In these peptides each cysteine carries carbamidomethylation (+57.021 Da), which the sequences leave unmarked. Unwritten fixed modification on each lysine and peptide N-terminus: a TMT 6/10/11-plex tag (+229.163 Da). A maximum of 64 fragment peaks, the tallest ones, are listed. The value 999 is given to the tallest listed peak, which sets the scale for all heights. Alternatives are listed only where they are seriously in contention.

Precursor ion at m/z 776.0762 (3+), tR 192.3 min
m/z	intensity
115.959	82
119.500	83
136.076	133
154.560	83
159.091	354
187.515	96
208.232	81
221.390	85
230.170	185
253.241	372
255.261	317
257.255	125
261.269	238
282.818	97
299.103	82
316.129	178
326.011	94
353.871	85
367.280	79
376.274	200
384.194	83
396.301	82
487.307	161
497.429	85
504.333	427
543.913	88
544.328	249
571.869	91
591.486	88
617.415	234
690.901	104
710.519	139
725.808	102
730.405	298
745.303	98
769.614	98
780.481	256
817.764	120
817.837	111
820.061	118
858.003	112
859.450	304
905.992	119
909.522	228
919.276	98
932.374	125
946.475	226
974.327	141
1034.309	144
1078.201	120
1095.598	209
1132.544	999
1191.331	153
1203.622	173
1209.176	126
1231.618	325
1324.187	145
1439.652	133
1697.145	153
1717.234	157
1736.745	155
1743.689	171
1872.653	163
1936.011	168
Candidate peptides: {"SLNWESEGVWEYIQK": 0.99}
Modifications: only the fixed ones
Chemical formula: C102[13C]8H162N22[15N]2O31
Matched intensity: 47%
Cleavages seen: 11 of 14
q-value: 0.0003
Source protein: Dynein heavy chain, axonemal (MGAL_10B063050, A0A8B6DPS1)
Position in protein: 754-768
Taxon: Mytilus galloprovincialis
Residues the ladder does not order: S1-N3, E7-G8
Fragment annotation: 1132.544: b8; 504.333: y2; 159.091: W immonium; 1231.618: b9; 859.450: b5; 730.405: b4; 780.481: y4; 544.328: b3; 617.415: y3; 909.522: y5; 946.475: b6; 1095.598: y6; 376.274: y1; 230.170: whole tag; 316.129: int(WE); 1203.622: a9; 487.307: y2-NH3; 136.076: Y immonium

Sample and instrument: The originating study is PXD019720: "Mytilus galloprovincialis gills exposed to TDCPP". Derived from Mytilus galloprovincialis. Sample details: run type: fraction series; material: gills; mixed conditions: control, solvent control (acetone) and TDCPP 10 µg/L at 7 and 28 days; extract: high pH reversed-phase peptide fraction; fraction: fraction 5. Proteins were digested with trypsin. Measurements were performed with LTQ Orbitrap Elite as the instrument.